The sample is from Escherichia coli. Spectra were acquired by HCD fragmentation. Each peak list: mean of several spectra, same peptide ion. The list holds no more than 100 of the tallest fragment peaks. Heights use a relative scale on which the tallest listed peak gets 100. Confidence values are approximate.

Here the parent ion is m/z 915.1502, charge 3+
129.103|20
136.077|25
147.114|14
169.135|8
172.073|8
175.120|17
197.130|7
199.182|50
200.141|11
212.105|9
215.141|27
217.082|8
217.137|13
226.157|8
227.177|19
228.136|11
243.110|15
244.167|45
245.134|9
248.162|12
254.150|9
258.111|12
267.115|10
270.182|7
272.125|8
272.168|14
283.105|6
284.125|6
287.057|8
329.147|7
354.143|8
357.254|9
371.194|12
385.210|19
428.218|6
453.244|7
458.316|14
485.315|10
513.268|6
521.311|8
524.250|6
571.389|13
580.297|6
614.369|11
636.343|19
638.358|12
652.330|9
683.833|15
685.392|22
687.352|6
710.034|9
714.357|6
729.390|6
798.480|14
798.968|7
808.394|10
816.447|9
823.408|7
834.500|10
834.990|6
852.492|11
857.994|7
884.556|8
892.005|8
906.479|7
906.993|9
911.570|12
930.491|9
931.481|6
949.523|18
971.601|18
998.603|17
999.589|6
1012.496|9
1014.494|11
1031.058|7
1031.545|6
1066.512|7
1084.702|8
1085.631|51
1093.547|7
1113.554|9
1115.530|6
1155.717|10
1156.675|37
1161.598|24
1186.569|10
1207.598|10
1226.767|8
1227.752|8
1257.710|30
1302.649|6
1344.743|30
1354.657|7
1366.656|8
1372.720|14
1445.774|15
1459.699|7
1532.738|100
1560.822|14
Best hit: N(+0.98)AVSDLGQKLGVDTSTASSLLAEQLPK (99%)
Mods: deamidation on N1 | Explained intensity: 32% | From protein: Uncharacterized protein YidB (yidB, P09996) | Taxon: Escherichia coli
Assigned peaks:
y1-18: 129.103
y1: 147.114
y2-18: 226.157
y2: 244.167
int LGV: 270.182
int GVD: 272.125
int AEQ: 329.147
y3: 357.254
int EQL: 371.194
int LGVD: 385.210
y4: 485.315
y5: 614.369
y6: 685.392
y7: 798.480
y18-18(2+): 906.479
y18-17(2+): 906.993
y8: 911.570
y9: 998.603
y10: 1085.631
y11: 1156.675
y12: 1257.710
y13: 1344.743
y14: 1445.774
y15: 1560.822